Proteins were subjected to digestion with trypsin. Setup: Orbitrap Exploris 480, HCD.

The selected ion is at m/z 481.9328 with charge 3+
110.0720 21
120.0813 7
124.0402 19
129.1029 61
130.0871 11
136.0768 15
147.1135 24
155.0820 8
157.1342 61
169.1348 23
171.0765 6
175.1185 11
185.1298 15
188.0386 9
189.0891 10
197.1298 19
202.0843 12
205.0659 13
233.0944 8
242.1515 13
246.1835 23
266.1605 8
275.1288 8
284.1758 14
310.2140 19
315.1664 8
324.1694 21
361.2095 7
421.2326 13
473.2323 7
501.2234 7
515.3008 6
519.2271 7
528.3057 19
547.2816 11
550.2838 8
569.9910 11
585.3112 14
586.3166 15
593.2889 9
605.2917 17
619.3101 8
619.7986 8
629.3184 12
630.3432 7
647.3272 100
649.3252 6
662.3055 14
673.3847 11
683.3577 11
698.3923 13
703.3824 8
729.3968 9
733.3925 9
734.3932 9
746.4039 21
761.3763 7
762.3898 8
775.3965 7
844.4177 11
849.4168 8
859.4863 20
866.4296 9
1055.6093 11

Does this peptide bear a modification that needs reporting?
Yes. Modification list: oxidation on M4.

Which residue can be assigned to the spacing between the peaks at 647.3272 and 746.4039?
Measured gap 99.0767 versus residue mass 99.0684: a match to valine (V).

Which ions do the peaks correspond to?
110.07 -> imm H, 129.10 -> y1-H2O, 130.09 -> y1-NH3, 147.11 -> y1, 157.13 -> a2, 169.13 -> int(PV-CO), 185.13 -> b2, 197.13 -> int(PV), 205.07 -> int(GM[Oxidation]), 242.15 -> b3, 275.13 -> int(HH), 284.18 -> y2, 310.21 -> int(PVL), 315.17 -> y5-H2O++, 324.17 -> y5++, 421.23 -> y3, 501.22 -> int(PEHH), 528.31 -> y9++, 550.28 -> y4, 585.31 -> b6, 629.32 -> y5-H2O, 630.34 -> y11++, 647.33 -> y5, 698.39 -> b7, 746.40 -> y6, 859.49 -> y7, 1055.61 -> y9

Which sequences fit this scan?
ALGM[Oxidation]PVLVPEHHK [near certain, 99%]